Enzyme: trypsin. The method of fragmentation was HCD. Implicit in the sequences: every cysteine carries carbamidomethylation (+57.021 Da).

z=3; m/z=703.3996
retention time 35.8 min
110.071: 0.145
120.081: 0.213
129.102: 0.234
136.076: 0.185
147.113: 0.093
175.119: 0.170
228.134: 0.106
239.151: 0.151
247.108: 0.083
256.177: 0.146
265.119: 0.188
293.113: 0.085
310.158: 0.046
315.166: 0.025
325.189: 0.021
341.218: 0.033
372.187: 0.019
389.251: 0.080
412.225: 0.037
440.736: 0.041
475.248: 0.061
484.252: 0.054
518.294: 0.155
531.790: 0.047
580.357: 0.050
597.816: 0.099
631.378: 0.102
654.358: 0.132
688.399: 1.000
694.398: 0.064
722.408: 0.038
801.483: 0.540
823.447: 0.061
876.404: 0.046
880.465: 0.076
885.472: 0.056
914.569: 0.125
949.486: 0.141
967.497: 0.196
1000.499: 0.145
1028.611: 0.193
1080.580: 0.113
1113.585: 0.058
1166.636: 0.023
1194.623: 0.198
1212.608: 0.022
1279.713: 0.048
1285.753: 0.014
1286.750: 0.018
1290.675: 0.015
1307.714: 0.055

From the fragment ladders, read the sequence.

With m/z 703.3996 and charge 3+, the precursor has a neutral mass of 2107.177 Da.

From the C-terminus, the y series, with water plus one proton (19.018) as its origin:
y1 175.119: +156.101 = R
y3 389.251: +214.132 = tentatively L/I + T, order unknown
y4 518.294: +129.043 = E
y5 631.378: +113.084 = L/I
y6 688.399: +57.021 = G
y7 801.483: +113.084 = L/I
y8 914.569: +113.086 = L/I
y9 1028.611: +114.042 = N
y? 1285.753: +257.142 = tentatively E + K, or R + T, order unknown
Remaining mass between the last y ion and MH+: 822.43 = a gap that this step does not resolve

b ions, from the N-terminus, starting at a proton (1.007):
b2 256.177: +255.170 = tentatively R + V, order unknown
b? 580.357: +324.180 = a gap that this step does not resolve
b? 694.398: +114.041 = N
b? 823.447: +129.049 = E
b? 880.465: +57.018 = G
b? 967.497: +87.032 = S
b? 1080.580: +113.083 = L/I
b? 1194.623: +114.043 = N
b? 1307.714: +113.091 = L/I

These steps get as far as [255.170][324.180]NEGSLNLLGLE[214.132]R, leaving the gaps open. Each L may be isoleucine.

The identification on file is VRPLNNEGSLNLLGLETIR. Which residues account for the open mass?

VR weighs 255.170, for the gap of 255.170.
PLN weighs 324.180, for the gap of 324.180.
TI weighs 214.132, for the gap of 214.132.
Its calculated mass is 2107.175 Da, and the precursor gives 2107.177.

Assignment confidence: secure
Peak labels: 175.12 is y1 | 389.25 is y3 | 518.29 is y4 | 631.38 is y5 | 688.40 is y6 | 801.48 is y7 | 914.57 is y8 | 1028.61 is y9 | 1285.75 is y12 | 256.18 is b2 | 580.36 is b5 | 694.40 is b6 | 823.45 is b7 | 412.23 is b7++ | 880.47 is b8 | 440.74 is b8++ | 967.50 is b9 | 484.25 is b9++ | 1080.58 is b10 | 1194.62 is b11 | 597.82 is b11++ | 1307.71 is b12 | 654.36 is b12++ | 239.15 is b2-NH3 | 120.08 is b2-NH3++ | 949.49 is b9-H2O | 475.25 is b9-H2O++ | 531.79 is b10-H2O++ | 1290.68 is b12-NH3 | 1166.64 is a11 | 1279.71 is a12 | 228.13 is internal LN | 315.17 is internal SLN | 325.19 is internal PLN | 341.22 is internal LNL | 372.19 is internal GSLN | 1286.75 is y12 iso1